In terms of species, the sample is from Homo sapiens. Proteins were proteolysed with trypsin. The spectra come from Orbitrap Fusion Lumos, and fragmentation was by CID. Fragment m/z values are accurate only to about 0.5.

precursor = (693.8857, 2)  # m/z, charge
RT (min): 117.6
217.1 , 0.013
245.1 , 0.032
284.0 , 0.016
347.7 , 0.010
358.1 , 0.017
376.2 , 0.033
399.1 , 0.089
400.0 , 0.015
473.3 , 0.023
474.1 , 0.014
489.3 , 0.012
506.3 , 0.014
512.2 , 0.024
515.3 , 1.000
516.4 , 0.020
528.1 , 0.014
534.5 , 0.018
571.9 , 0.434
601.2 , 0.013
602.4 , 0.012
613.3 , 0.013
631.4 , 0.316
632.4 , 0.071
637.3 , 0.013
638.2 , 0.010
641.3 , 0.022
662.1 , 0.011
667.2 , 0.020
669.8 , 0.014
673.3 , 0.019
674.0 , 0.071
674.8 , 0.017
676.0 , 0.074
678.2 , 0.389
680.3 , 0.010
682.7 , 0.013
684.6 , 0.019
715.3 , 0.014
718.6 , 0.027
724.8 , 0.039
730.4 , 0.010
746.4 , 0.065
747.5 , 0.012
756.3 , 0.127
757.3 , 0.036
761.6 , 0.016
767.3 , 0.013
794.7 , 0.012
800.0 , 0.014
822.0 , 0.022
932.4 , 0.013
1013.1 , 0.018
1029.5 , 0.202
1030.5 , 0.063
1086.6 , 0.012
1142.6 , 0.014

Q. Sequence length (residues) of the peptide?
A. It has 10 residues.

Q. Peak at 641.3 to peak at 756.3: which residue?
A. The distance between the peaks is 115.0, which fits the residue mass of aspartate (D), 115.0.

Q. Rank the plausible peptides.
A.
* IMLPWDPTGK(+229.16) 99%

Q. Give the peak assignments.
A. 245.1 is b2; 376.2 is y1; 515.3 is y7++; 571.9 is y8++; 631.4 is y4; 632.4 is y4 13C; 641.3 is b5; 746.4 is y5; 747.5 is y5 13C; 756.3 is b6; 757.3 is b6 13C; 1029.5 is y7; 1030.5 is y7 13C

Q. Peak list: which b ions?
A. b2, b5 and b6.

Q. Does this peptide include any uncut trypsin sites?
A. No missed cleavages.